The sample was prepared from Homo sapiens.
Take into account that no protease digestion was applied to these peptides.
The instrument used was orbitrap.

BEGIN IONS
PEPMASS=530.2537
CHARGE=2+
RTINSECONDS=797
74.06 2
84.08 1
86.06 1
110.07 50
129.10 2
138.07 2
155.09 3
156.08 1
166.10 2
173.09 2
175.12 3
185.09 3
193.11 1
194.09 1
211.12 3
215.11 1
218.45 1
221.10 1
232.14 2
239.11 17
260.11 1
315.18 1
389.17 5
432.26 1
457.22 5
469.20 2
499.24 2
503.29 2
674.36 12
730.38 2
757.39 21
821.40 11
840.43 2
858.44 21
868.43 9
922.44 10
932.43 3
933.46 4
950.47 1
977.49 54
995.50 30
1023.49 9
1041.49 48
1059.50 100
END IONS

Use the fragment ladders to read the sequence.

The precursor m/z of 530.2537 at charge 2+ translates to a neutral mass of 1058.493 Da.

The y-ion series, read from the C-terminus, with a start of 19.018 (water plus a proton):
y1 175.12: +156.10 = R
y2 232.14: +57.02 = G
y4 432.26: +200.12 = maybe L/I + S, or T + V; order not shown
y5 503.29: +71.03 = A
y7 674.36: +171.07 = maybe G + N; order not shown
y8 821.40: +147.04 = M(+15.99)
y9 922.44: +101.04 = T
Remainder from the last y ion to MH+: 137.06 = H

Reading, N- to C-terminus: HTM[Oxidation][171.07]A[200.12]GR (unresolved stretches are given as masses).

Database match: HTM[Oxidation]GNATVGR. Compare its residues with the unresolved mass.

- GN: calculated 171.064, observed 171.07
- TV: calculated 200.116, observed 200.12
Peptide mass: 1058.493 Da (calculated).

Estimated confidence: 99%
Assigned peaks: 74.06: imm. T, 110.07: imm. H, 175.12: y1, 211.12: a2, 215.11: y2-NH3, 221.10: b2-H2O, 232.14: y2, 239.11: b2, 432.26: y4, 503.29: y5, 674.36: y7, 757.39: y8-CH4SO, 821.40: y8, 858.44: y9-CH4SO, 922.44: y9, 1059.50: prec